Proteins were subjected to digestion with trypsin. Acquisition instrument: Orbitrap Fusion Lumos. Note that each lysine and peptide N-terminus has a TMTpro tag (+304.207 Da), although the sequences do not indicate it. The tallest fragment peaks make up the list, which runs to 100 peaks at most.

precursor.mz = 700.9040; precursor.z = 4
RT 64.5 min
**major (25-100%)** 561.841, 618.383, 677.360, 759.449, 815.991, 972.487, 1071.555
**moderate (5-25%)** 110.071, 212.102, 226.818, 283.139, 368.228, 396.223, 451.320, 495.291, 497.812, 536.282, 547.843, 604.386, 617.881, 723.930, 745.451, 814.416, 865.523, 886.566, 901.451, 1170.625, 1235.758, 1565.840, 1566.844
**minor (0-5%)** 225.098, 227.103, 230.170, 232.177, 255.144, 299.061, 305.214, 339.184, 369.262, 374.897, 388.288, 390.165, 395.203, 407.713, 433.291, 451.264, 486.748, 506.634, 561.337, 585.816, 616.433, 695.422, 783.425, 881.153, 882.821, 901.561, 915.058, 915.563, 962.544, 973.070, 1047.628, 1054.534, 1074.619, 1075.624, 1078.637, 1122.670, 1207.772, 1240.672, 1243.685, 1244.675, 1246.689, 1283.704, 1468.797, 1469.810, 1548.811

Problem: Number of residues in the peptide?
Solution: Residues: 21.

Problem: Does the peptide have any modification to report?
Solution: No, none.

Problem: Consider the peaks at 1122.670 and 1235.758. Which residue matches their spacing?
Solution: For a gap of 113.088, the match is leucine or isoleucine (L/I), with residue mass 113.084.

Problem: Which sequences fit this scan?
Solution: KAGEQIPGGALVVASHPEYIR
Conf.: 0.99
Also possible: none close

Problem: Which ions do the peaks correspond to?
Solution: 618.383 -> b6(2+), 759.449 -> b10(2+), 677.360 -> y5, 561.841 -> b5(2+), 815.991 -> b11(2+), 972.487 -> y8, 1071.555 -> y9, 901.451 -> y7, 723.930 -> b9(2+), 283.139 -> internal PGGA, 865.523 -> b12(2+), 396.223 -> internal QIPG, 497.812 -> b4(2+), 814.416 -> y6, 1566.844 -> y15 M+1, 1170.625 -> y10, 1565.840 -> y15, 110.071 -> immonium H, 1235.758 -> b6, 212.102 -> internal PGG, 536.282 -> y9(2+), 495.291 -> internal PGGALV, 451.264 -> y3, 407.713 -> y6(2+), 783.425 -> y15(2+), 1122.670 -> b5, 369.262 -> b1(2+), 695.422 -> b8(2+), 585.816 -> y10(2+), 305.214 -> tag ion, 433.291 -> b3(2+), 915.563 -> b13(2+) M+1, 486.748 -> y8(2+), 1283.704 -> y11, 390.165 -> internal PEY, 915.058 -> b13(2+), 339.184 -> y5(2+), 225.098 -> internal SH, 1469.810 -> y14 M+1, 395.203 -> internal VASH, 1468.797 -> y14, 227.103 -> internal PE, 1054.534 -> y9-NH3, 1548.811 -> y15-NH3

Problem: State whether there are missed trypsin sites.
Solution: The enzyme failed to cut after K1, giving a count of 1.

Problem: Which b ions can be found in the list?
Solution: b1, b3, b4, b5, b6, b8, b9, b10, b11, b12 and b13.

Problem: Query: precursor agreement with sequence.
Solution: The calculated value is m/z 700.9046, and the resulting error is -0.8 ppm.

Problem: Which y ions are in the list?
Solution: y3, y5, y6, y7, y8, y9, y10, y11, y14 and y15.